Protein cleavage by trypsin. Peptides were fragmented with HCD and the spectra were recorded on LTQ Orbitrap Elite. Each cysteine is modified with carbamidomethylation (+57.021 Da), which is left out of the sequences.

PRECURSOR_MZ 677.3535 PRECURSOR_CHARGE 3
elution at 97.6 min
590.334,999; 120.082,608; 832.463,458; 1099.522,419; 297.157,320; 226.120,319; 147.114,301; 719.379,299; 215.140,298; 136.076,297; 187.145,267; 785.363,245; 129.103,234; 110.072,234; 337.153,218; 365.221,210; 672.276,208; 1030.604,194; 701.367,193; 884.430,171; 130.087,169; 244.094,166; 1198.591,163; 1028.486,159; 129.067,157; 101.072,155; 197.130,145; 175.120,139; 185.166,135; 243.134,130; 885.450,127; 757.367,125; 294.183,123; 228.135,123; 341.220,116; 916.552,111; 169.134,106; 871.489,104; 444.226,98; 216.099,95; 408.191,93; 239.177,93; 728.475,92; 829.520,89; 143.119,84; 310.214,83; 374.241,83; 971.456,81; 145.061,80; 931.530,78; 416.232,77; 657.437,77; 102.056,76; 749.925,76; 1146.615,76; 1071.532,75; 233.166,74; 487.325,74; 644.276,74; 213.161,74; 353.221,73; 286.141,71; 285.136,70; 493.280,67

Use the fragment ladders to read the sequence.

With m/z 677.3535 and charge 3+, the precursor has a neutral mass of 2029.039 Da.

For the y series, read from the C-terminus and start from water plus a proton (19.018):
y1 147.114: +128.096 = K
y2 294.183: +147.069 = F
y3 365.221: +71.038 = A
y4 493.280: +128.059 = Q
y5 590.334: +97.054 = P
y6 719.379: +129.045 = E
y7 832.463: +113.084 = L/I
y8 931.530: +99.067 = V
y 1146.615: +215.085 = a mass that would fit N + T, or Q + S
Interval from the last y ion to the full peptide (MH+): 883.43 = a gap (residues unknown)

b ladder from the N-terminus, baseline proton = 1.007:
b 129.067: +128.060 = a mass that would fit Q, or A + G
b 244.094: +115.027 = D
b 672.276: +428.182 = a gap (residues unknown)
b 785.363: +113.087 = L/I
b 884.430: +99.067 = V
b 971.456: +87.026 = S
b 1028.486: +57.030 = G
b 1099.522: +71.036 = A
b 1198.591: +99.069 = V

These steps get as far as (128.060 Da)D(428.182 Da)LVSGAVLEPQAFK, leaving the gaps open. L is written for L/I.

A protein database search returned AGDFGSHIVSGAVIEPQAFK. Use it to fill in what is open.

The gap of 128.060 is AG, calculated 128.059.
The gap of 428.182 is FGSH, calculated 428.181.
Its calculated mass is 2029.027 Da, and the precursor gives 2029.039.

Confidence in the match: 99%
Annotation: y1 147.114 | y2 294.183 | y3 365.221 | y4 493.280 | y5 590.334 | y6 719.379 | y7 832.463 | y8 931.530 | y11 1146.615 | b2 129.067 | b3 244.094 | b7 672.276 | b8 785.363 | b9 884.430 | b10 971.456 | b11 1028.486 | b12 1099.522 | b13 1198.591 | y1-18 129.103 | y1-17 130.087 | y6-18 701.367 | a2 101.072 | a3 216.099 | a8 757.367 | a12 1071.532 | int GS 145.061 | int IV-28 185.166 | int IV 213.161 | int IE-28 215.140 | int PQ 226.120 | int GAV 228.135 | int IE 243.134 | int PQA 297.157 | int GAVI 341.220 | int PQAF 444.226 | Imm-E 102.056 | Imm-H 110.072 | Imm-F 120.082